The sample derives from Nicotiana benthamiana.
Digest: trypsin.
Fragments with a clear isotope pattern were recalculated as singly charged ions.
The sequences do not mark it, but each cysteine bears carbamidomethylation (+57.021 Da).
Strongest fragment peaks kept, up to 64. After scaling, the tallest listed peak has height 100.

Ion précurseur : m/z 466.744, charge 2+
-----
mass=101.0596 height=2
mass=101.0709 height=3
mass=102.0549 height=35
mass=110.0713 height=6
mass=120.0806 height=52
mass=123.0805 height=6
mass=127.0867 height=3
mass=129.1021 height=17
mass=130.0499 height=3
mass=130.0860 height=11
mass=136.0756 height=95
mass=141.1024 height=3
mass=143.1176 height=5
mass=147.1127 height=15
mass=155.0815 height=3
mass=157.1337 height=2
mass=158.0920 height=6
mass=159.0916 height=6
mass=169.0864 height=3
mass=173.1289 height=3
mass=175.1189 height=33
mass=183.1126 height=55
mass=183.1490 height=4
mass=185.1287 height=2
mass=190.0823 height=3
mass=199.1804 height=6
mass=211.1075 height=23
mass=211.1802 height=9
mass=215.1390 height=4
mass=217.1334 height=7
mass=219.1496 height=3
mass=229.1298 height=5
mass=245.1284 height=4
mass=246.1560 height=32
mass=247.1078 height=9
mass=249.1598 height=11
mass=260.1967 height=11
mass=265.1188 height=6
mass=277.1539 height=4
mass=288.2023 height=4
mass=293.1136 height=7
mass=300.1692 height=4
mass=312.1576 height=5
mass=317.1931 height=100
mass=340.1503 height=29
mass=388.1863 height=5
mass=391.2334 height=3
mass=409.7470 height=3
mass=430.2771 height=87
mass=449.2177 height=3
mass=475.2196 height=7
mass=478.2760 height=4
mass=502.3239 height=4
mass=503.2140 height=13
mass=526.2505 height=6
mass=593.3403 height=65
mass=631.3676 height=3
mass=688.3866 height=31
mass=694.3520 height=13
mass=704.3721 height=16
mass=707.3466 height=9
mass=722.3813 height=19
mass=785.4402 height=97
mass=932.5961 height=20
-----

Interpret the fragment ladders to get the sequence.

With a charge of 2+, the precursor at m/z 466.744 amounts to 931.473 Da as a neutral molecule.

y-ion ladder, read starting at the C-terminus, from H2O plus a proton (19.018):
y1 175.1189: +156.1011 = R
y2 246.1560: +71.0371 = A
y3 317.1931: +71.0371 = A
y4 430.2771: +113.0840 = L/I
y5 593.3403: +163.0632 = Y
y6 722.3813: +129.0410 = E
From the last y ion to the whole peptide (MH+): 210.10 = unidentified residues

b series | from N-terminus | start H+ (1.007):
b(n) 211.1075: +210.1002 = unidentified residues
b(n) 340.1503: +129.0428 = E
b(n) 503.2140: +163.0637 = Y

Putting the steps together: [210.1002 Da]EYLAAR. This is not a full sequence. Read L as L or I.

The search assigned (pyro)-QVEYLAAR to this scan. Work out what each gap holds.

210.1002: (pyro)-QV, 210.100 by calculation
Total: 931.476 Da calculated, 931.473 Da from the precursor.

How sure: confident, 99%
Peak assignments: 101.0709 -> imm. Q, 102.0549 -> imm. E, 136.0756 -> imm. Y, 157.1337 -> LA-CO internal, 158.0920 -> y1-NH3, 175.1189 -> y1, 183.1126 -> a2, 185.1287 -> LA internal, 211.1075 -> b2, 229.1298 -> y2-NH3, 246.1560 -> y2, 249.1598 -> YL-CO internal, 265.1188 -> EY-CO internal, 277.1539 -> YL internal, 293.1136 -> EY internal, 300.1692 -> y3-NH3, 312.1576 -> a3, 317.1931 -> y3, 340.1503 -> b3, 430.2771 -> y4, 475.2196 -> a4, 503.2140 -> b4, 593.3403 -> y5, 704.3721 -> y6-H2O, 722.3813 -> y6